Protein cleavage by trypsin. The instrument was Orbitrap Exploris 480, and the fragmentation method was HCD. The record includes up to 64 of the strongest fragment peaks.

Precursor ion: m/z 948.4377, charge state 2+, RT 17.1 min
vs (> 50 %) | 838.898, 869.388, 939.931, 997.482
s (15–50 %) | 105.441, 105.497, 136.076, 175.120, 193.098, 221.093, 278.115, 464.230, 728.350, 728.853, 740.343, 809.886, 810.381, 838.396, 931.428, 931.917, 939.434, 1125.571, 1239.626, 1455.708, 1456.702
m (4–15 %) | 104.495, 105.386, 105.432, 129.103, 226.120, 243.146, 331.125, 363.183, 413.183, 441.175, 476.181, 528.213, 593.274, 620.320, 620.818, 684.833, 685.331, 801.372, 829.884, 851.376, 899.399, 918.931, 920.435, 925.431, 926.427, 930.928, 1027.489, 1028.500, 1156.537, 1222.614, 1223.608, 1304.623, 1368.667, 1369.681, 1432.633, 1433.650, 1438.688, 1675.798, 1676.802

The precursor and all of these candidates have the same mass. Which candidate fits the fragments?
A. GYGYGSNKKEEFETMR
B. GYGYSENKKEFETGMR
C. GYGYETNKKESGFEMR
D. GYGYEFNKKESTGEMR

B, which is GYGYSENKKEFETGMR.

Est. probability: 0.99
Ions assigned: 175.120 [y1]; 363.183 [y3]; 464.230 [y4]; 593.274 [y5]; 740.343 [y6]; 869.388 [y7]; 997.482 [y8]; 1125.571 [y9]; 1239.626 [y10]; 620.320 [y10^2]; 1368.667 [y11]; 684.833 [y11^2]; 1455.708 [y12]; 728.350 [y12^2]; 809.886 [y13^2]; 1675.798 [y14]; 838.396 [y14^2]; 221.093 [b2]; 278.115 [b3]; 441.175 [b4]; 528.213 [b5]; 899.399 [b8]; 1027.489 [b9]; 1156.537 [b10]; 1432.633 [b12]; 851.376 [y7-H2O]; 1222.614 [y10-NH3]; 1438.688 [y12-NH3]; 801.372 [y13-NH3^2]; 829.884 [y14-NH3^2]; 193.098 [a2]; 413.183 [a4]; 939.434 [precursor-H2O^2]; 939.931 [precursor-NH3^2]; 243.146 [NK internal]; 331.125 [SEN internal]; 136.076 [Y immonium]; 685.331 [y11^2 M+1]; 728.853 [y12^2 M+1]; 810.381 [y13^2 M+1]; 838.898 [y14^2 M+1]; 1223.608 [y10-NH3 M+1]; 1369.681 [y11 M+1]; 1456.702 [y12 M+1]; 1676.802 [y14 M+1]